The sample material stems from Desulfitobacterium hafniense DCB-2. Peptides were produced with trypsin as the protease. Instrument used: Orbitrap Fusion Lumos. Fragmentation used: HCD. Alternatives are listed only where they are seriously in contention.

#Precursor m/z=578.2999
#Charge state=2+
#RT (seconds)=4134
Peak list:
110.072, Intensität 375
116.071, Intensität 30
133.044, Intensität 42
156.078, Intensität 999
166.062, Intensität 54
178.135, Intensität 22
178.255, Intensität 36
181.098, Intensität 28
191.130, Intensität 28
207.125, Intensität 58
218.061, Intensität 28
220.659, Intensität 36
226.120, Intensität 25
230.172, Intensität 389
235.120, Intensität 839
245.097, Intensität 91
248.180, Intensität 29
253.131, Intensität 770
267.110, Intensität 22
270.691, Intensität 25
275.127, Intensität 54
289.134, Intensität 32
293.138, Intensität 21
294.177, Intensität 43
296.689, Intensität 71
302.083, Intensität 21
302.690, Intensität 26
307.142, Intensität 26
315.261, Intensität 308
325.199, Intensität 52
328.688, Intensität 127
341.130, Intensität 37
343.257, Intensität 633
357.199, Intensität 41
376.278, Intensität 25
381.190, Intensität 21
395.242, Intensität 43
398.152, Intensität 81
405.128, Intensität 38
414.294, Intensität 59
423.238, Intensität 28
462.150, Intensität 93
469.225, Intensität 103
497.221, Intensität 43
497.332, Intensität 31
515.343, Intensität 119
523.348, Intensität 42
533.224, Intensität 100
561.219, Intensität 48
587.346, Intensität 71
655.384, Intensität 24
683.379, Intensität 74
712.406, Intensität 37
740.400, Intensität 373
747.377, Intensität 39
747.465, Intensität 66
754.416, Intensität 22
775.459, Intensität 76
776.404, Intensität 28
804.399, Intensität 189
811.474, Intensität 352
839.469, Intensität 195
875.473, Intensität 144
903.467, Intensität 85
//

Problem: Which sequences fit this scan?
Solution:
* (tmt)-IPM(ox)C(cam)GVPH, probability 95%

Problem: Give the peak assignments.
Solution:
| m/z | ion |
|---|---|
| 110.072 | H immonium |
| 133.044 | C(cam) immonium |
| 156.078 | y1 |
| 218.061 | internal C(cam)G |
| 230.172 | tag ion |
| 235.120 | y2-H2O |
| 245.097 | internal PM(ox) |
| 253.131 | y2 |
| 315.261 | a1 |
| 343.257 | b1 |
| 405.128 | internal PM(ox)C(cam) |
| 462.150 | internal PM(ox)C(cam)G |
| 523.348 | b3-CH4SO |
| 561.219 | internal PM(ox)C(cam)GV |
| 587.346 | b3 |
| 683.379 | b4-CH4SO |
| 740.400 | b5-CH4SO |
| 747.377 | b4 |
| 776.404 | a5 |
| 804.399 | b5 |
| 839.469 | b6-CH4SO |
| 875.473 | a6 |
| 903.467 | b6 |

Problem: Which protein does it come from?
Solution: DNA mismatch repair protein MutS (mutS, Q24X61), residues 70 to 77.

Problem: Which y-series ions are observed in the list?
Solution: y1 and y2.

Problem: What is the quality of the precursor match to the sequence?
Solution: A theoretical m/z of 578.2962 puts the error at +6.3 ppm.

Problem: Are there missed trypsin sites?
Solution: The peptide contains none.